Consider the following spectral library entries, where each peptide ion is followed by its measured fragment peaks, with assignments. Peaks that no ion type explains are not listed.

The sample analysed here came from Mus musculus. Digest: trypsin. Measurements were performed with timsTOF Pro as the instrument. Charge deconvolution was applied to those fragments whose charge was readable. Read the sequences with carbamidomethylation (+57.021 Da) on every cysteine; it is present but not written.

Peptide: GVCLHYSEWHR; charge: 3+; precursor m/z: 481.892
1287.568,100 y9
1269.555,10 b10
1127.540,16 y8
1014.453,64 y7
996.439,12 y7-H2O
877.392,92 y6
860.374,5 y6-NH3
859.382,5 y6-H2O
714.331,68 y5
627.296,5 y4
574.240,7 CLHY internal
498.255,33 y3
462.884,8 y10^3+
411.181,23 CLH internal
317.128,5 b3
274.121,6 CL internal
246.127,6 CL-CO internal
Match confidence: firm